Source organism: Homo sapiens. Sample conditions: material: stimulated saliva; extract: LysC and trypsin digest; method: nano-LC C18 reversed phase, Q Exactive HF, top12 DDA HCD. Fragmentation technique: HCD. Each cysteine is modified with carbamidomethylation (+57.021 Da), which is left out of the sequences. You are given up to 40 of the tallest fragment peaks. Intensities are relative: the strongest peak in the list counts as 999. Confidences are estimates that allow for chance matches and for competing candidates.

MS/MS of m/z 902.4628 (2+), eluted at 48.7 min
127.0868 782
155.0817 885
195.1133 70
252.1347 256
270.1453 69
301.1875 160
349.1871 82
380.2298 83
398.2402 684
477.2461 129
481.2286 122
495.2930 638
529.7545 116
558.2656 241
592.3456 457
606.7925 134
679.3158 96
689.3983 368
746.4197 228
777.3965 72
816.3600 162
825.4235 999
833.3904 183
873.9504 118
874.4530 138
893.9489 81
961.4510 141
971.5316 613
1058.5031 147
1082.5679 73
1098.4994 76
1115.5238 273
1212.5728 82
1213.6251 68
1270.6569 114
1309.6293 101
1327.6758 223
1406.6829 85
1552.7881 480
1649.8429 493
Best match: GPPPQGGNQPQGPPPPPGK (0.99)
PTMs: none
Intensity explained: 90%
Observed mass: 1802.911 Da
Assignments: 127.09: a2+, 155.08: b2+, 195.11: internal PP, 252.13: b3+, 301.19: y3+, 349.19: b4+, 380.23: y4-H2O+, 398.24: y4+, 477.25: b5+, 495.29: y5+, 592.35: y6+, 689.40: y7+, 746.42: y8+, 816.36: b9-NH3+, 825.42: y17++, 833.39: b9+, 873.95: y18++, 874.45: y18++ 13C, 893.95: prec-NH3++, 971.53: y10+, 1058.50: b11+, 1082.57: y11-NH3+, 1098.50: b12-NH3+, 1115.52: b12+, 1212.57: b13+, 1213.63: y12+, 1270.66: y13+, 1309.63: b14+, 1327.68: y14+, 1406.68: b15+, 1552.79: y16+, 1649.84: y17+